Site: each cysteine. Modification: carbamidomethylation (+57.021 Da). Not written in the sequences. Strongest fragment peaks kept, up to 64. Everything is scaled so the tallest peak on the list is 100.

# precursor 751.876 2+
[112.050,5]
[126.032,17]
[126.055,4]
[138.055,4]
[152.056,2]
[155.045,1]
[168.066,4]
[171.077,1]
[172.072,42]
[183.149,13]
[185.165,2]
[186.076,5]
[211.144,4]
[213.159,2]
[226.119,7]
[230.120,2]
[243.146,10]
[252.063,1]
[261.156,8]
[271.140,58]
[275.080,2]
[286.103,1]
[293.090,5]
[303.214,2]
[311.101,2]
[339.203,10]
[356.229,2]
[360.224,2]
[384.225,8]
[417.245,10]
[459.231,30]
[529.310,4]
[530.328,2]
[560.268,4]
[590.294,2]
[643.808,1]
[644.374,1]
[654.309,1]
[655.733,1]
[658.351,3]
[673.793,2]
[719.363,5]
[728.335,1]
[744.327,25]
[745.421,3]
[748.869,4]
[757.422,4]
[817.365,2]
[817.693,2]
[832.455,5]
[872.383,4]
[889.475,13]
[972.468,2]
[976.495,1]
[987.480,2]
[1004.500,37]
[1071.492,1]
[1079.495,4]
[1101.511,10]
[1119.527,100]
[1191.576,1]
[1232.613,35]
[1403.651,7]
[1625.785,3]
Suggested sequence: GNVIDN(deam)GSTNLGVNK, 99%
Modified residues: deamidation on N6
Theoretical neutral mass: 1501.7373 Da
Intensity explained: 64%
Cleavages seen: 12 of 14
Protein match: Class II aldolase/adducin N-terminal domain-containing protein (A0A913WXE9)
Position in protein: 177-191
Organism: Exaiptasia diaphana
Fragment matches:
155.045  b2-NH3
172.072  b2
185.165  int(VI-CO)
213.159  int(VI)
243.146  a3
261.156  y2
271.140  b3
356.229  a4
360.224  y3
384.225  b4
417.245  y4
530.328  y5
560.268  y11^2+
644.374  y6
745.421  y7
832.455  y8
889.475  y9
987.480  y10-NH3
1004.500  y10
1101.511  y11-H2O
1119.527  y11
1232.613  y12

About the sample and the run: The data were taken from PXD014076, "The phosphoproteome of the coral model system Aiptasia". Organism(s): Exaiptasia diaphana. The sample: material: whole anemones; extract: TiO2 phosphopeptide enrichment after high pH fractionation. enzyme=trypsin. Processing: isotope clusters collapsed and converted to charge 1; other peaks left as measured.